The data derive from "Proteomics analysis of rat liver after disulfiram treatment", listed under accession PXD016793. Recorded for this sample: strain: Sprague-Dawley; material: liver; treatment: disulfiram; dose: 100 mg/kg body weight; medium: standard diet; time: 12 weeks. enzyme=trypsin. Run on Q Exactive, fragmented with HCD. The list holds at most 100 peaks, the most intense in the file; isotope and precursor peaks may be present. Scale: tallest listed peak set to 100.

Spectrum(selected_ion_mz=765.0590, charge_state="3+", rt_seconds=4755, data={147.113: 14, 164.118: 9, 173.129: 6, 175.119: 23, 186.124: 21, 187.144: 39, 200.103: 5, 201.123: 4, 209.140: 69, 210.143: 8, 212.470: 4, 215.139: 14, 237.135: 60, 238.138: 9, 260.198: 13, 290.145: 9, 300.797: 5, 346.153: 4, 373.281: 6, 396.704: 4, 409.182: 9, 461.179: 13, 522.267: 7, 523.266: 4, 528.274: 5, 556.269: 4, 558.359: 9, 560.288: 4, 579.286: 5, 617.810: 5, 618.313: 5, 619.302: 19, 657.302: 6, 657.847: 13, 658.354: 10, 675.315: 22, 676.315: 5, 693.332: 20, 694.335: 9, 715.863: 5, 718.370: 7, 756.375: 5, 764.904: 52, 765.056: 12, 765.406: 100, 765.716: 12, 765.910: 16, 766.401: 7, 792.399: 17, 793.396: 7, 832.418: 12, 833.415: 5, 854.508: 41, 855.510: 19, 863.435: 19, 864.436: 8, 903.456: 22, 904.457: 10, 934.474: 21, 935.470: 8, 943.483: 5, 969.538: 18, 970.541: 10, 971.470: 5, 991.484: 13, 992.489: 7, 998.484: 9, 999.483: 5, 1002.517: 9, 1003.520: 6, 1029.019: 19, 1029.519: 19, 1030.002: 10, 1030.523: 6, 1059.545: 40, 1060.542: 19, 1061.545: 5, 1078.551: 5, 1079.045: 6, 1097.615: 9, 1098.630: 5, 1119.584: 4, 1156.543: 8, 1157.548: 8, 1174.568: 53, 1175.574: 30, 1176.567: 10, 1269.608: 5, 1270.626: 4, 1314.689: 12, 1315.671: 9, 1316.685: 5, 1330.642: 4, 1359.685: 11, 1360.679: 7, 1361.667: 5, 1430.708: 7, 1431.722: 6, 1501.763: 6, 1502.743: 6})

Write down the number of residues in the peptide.
23 residues in total.

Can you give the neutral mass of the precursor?
Take the m/z, subtract 1.00728, multiply what remains by 3, and you get 2292.155 Da.

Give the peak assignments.
y1 at 175.119, y2 at 290.145, y5 at 619.302, y6 at 718.370, y7 at 832.418, y8 at 903.456, y9 at 1002.517, y10 at 1059.545, y11 at 1174.568, y13 at 1359.685, y14 at 1430.708, y14²⁺ at 715.863, y15 at 1501.763, y21²⁺ at 1029.019, y22²⁺ at 1078.551, b2 at 237.135, b4 at 409.182, b5 at 522.267, b6 at 579.286, b7 at 693.332, b8 at 792.399, b8²⁺ at 396.704, b9 at 863.435, b10 at 934.474, b11 at 991.484, b12 at 1119.584, b13²⁺ at 617.810, y11-H2O at 1156.543, b7-H2O at 675.315, a2 at 209.140, precursor³⁺ at 765.056, internal-SI-CO at 173.129, internal-GK at 186.124, internal-AAG at 200.103, internal-SI at 201.123, a2 isotope at 210.143, b2 isotope at 238.138, b5 isotope at 523.266, b13²⁺ isotope at 618.313, b7-H2O isotope at 676.315, b7 isotope at 694.335, b8 isotope at 793.396, y7 isotope at 833.415, b9 isotope at 864.436, y8 isotope at 904.457, b10 isotope at 935.470, b11 isotope at 992.489, y9 isotope at 1003.520, y21²⁺ isotope at 1029.519, y10 isotope at 1060.542, y10 2nd isotope at 1061.545, y22²⁺ isotope at 1079.045, y11-H2O isotope at 1157.548, y11 isotope at 1175.574, y13 isotope at 1360.679, y14 isotope at 1431.722

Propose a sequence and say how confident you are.
HVGDLGNVAAGKDGVANVSIEDR [0.99]

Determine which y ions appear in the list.
y1, y2, y5, y6, y7, y8, y9, y10, y11, y13, y14, y15, y21 and y22.

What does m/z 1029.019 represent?
It is y21²⁺ at m/z 1029.019: the last 21 residues (GDLGNVAAGKDGVANVSIEDR), charge 2+.

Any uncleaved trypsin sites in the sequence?
1, on the C-terminal side of K12.